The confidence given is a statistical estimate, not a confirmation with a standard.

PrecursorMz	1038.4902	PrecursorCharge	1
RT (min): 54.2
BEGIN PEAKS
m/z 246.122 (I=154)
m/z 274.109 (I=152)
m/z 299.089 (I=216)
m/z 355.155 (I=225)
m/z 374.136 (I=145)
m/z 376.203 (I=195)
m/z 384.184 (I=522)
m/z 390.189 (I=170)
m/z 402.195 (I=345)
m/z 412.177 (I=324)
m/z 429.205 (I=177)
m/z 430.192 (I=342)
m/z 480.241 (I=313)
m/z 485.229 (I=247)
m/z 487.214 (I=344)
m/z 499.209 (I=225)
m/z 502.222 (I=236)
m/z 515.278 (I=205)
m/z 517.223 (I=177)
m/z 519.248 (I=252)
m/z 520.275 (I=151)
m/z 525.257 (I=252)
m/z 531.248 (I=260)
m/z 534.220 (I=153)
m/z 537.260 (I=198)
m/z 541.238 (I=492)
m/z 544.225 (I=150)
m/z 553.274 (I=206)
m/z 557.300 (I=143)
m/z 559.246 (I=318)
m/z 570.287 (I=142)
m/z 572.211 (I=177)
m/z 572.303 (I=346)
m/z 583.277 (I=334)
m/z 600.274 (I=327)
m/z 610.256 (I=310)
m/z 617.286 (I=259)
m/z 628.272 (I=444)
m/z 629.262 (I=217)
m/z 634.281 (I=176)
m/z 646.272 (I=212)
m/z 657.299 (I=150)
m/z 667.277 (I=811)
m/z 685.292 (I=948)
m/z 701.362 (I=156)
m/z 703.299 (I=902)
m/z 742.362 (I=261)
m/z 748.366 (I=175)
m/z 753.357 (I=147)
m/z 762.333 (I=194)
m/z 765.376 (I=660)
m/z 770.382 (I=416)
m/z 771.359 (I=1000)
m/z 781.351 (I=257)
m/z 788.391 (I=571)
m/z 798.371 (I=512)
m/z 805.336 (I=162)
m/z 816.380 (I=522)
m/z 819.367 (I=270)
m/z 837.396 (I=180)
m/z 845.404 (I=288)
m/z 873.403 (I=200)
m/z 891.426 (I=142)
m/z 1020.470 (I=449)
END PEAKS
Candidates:
1) SWLDGSGLGF	high, 99%
Modifications: none | Precursor mass error: +1.1 ppm | Matched intensity: 41% | Source protein: Methylosome subunit pICln (CLNS1A, P54105) | Residues: 45-54 | Stretches of unproven order: S1-W2, L3-D4
Explained peaks: b(7)-H2O+ = 685.292 | b(7)+ = 703.299 | y(8)+ = 765.376 | a(8)+ = 788.391 | b(8)+ = 816.380 | b(8)-H2O+ = 798.371 | b(5)-H2O+ = 541.238 | precursor-H2O+ = 1020.470 | b(6)-H2O+ = 628.272 | b(5)+ = 559.246 | y(5)+ = 480.241 | a(9)+ = 845.404 | a(5)+ = 531.248 | y(6)-H2O+ = 519.248 | b(4)+ = 502.222 | b(6)+ = 646.272 | b(9)+ = 873.403 | y(6)+ = 537.260 | y(7)-H2O+ = 634.281 | a(2)+ = 246.122

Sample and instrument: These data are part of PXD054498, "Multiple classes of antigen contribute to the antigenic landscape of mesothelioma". The material is from Homo sapiens. Experimental condition: material: pleural effusion cells; clinical group: epithelioid malignant pleural mesothelioma; extract: HLA class I peptides (W6/32 immunoprecipitation). No enzymatic digestion preceded the measurement of these peptides. Data acquired on Bruker Daltonics timsTOF series.